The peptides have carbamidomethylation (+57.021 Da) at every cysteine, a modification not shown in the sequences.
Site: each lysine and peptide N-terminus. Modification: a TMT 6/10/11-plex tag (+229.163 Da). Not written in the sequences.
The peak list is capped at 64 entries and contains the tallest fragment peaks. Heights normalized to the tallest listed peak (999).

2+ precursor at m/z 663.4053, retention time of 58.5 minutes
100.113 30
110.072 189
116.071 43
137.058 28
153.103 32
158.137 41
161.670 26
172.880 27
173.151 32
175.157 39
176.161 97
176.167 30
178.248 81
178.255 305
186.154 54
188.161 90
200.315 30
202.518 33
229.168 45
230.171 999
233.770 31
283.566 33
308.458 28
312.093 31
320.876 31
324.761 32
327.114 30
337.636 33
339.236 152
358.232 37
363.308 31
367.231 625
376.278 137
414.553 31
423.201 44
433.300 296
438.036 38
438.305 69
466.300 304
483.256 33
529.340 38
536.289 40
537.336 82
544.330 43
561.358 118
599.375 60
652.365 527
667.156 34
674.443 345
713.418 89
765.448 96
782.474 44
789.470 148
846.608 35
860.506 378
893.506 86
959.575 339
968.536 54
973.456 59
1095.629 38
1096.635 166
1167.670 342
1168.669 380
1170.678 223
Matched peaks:
m/z 376.278: y1
m/z 433.300: y2
m/z 561.358: y3
m/z 674.443: y4
m/z 789.470: y5
m/z 860.506: y6
m/z 959.575: y7
m/z 367.231: b1
m/z 466.300: b2
m/z 537.336: b3
m/z 652.365: b4
m/z 765.448: b5
m/z 893.506: b6
m/z 544.330: y3-NH3
m/z 339.236: a1
m/z 438.305: a2
m/z 110.072: imm. H
m/z 230.171: cleaved tag
Possible peptides:
#1 HVADLQGK: almost certain
Mods: only the fixed ones; Elemental formula: C53[13C]8H102N14[15N]2O16; Precursor error: +6.9 ppm; Bond coverage: 7 of 7; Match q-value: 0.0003; Specificity: one end was not made by the enzyme; Residues the ladder does not order: none

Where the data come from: The sample originates from Desulfitobacterium hafniense DCB-2. Desulfitobacterium hafniense strain DCB-2 was grown in six conditions (pyruvate fermentation and five respiratory combinations of electron donors: pyruvate, lactate, H2; and acceptors: fumarate, the organohalide 3-chloro-4-hydroxyphenylacetate) to identify proteins linked to each energy metabolism. Triplicate cultures (18 samples) were split over two TMT10plex sets with a pooled bridge channel, each set fractionated into 12 OFF-Gel fractions. Conditions of this sample: strain: DCB-2; material: cells; extract: OFF-Gel peptide fraction; fraction: 09. Proteins were subjected to digestion with trypsin. Measured on Orbitrap Fusion Lumos (HCD).